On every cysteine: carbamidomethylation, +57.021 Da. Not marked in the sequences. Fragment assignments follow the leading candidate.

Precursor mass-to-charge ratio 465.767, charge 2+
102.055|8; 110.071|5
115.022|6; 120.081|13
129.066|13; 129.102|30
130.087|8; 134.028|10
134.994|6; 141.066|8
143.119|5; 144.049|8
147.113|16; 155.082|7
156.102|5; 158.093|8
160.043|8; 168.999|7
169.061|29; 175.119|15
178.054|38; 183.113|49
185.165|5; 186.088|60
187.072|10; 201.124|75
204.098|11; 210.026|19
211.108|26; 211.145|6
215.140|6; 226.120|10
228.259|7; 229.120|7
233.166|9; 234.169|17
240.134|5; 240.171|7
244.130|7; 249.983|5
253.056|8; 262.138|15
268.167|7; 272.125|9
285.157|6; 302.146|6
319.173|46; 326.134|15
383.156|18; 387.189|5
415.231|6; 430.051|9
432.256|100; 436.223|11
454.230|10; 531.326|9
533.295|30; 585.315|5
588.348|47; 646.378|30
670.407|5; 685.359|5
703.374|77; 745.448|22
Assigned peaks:
y(1)-H2O 129.102
y(1)-NH3 130.087
y(1) 147.113
a(2) 158.093
b(2)-NH3 169.061
b(2) 186.088
y(2)-H2O 244.130
y(2) 262.138
b(3) 285.157
int(TGID) 387.189
y(5) 533.295
y(6) 646.378
y(7) 745.448
Leading candidate: GQVITGIDK
Estimated probability: 99%
Mods: none | Chemical formula: C40H71N11O14 | Calculated mass: 929.5182 Da | Explained intensity: 24% | Bonds covered: 5 of 8 | Neutral mass: 929.519 Da | Order not fixed by the main ion series: G1-Q2, T5-I7

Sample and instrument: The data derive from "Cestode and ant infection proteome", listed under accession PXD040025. Sample organism: Temnothorax nylanderi. Enzyme used for proteolysis: trypsin. Acquisition details: instrument Q Exactive HF, fragmentation HCD.